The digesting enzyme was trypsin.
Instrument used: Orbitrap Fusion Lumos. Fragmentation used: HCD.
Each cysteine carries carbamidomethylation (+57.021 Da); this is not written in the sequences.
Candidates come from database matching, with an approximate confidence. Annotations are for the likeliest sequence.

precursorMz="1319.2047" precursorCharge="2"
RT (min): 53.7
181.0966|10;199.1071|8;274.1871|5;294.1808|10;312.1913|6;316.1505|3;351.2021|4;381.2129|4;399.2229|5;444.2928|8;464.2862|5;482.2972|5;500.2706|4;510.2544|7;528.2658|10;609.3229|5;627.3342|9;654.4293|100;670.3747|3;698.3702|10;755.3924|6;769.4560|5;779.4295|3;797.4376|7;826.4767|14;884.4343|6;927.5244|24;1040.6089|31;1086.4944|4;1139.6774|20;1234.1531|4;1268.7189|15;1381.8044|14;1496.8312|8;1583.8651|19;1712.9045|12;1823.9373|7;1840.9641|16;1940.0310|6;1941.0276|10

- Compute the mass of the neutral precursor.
  It is 2636.395 Da, since (m/z − 1.00728) × 2 gives that value.

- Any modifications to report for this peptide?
  Modifications to report: none.

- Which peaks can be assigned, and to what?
  181.0966 internal-PT-H2O; 199.1071 internal-PT; 274.1871 y2; 294.1808 internal-PTL-H2O; 312.1913 internal-PTL; 316.1505 internal-SEV; 351.2021 b4-H2O; 399.2229 internal-PTLS; 444.2928 y4; 464.2862 b5-H2O; 482.2972 b5; 528.2658 internal-PTLSE; 627.3342 internal-PTLSEV; 654.4293 y6; 670.3747 a7; 698.3702 b7; 769.4560 y7; 779.4295 b8-H2O; 797.4376 b8; 826.4767 y8; 927.5244 y9; 1040.6089 y10; 1139.6774 y11; 1234.1531 y23 2+; 1268.7189 y12; 1381.8044 y13; 1496.8312 y14; 1583.8651 y15; 1712.9045 y16; 1823.9373 y17-NH3; 1840.9641 y17; 1940.0310 y18; 1941.0276 y18 isotope

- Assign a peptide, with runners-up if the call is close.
  VAPTLSEVQESDLEVLTGDPLGLVR
Match probability: 99%
Also possible: -

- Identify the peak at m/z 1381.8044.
  m/z 1381.8044, ion y13, the last 13 residues (LEVLTGDPLGLVR), charge 1+.

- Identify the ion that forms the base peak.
  m/z 654.4293 = y6; the last 6 residues (PLGLVR), charge 1+.